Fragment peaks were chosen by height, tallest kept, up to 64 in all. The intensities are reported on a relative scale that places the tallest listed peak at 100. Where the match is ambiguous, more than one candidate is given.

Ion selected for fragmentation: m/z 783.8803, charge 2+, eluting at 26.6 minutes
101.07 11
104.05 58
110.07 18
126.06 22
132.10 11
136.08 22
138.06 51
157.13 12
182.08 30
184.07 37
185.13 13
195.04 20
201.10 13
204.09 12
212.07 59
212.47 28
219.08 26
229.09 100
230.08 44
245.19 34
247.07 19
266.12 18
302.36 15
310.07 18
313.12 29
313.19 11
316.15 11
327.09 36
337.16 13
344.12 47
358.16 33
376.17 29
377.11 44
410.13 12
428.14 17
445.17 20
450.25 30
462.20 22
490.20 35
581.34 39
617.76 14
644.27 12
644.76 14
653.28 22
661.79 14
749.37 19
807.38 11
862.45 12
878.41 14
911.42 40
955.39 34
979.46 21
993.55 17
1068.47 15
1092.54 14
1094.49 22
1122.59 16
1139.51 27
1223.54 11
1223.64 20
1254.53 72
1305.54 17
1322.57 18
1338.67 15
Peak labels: 132.10: y1 +L, 245.19: y2 +I, 581.34: y5 +HQA, 993.55: y9, 1122.59: y10 +E, 1223.64: y11 +T, 1338.67: y12 +D, 229.09: b2 +NN, 344.12: b3 +D, 445.17: b4 +T, 1322.57: b12, 661.79: b12^2, 212.07: b2-17, 327.09: b3-17, 428.14: b4-17, 617.76: b11-17^2, 1305.54: b12-17, 653.28: b12-17^2, 201.10: a2, 313.19: int QAI, 337.16: int HQA, 450.25: int ALHQ, 101.07: imm Q, 110.07: imm H
Best hit: NNDTENNALHQAIL, confident
PTMs: none; Theoretical neutral mass: 1565.7434 Da; Precursor mass error: +1.7 ppm; Bonds covered: 7 of 13; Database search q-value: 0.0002; Source protein: LPS-assembly protein LptD (lptD, Q5ZYR4); Cleavage: one end was not made by the enzyme

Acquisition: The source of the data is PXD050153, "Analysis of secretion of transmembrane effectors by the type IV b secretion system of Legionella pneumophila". The sample originates from Legionella pneumophila. Protease used: trypsin. Spectra were recorded on Q Exactive using HCD fragmentation.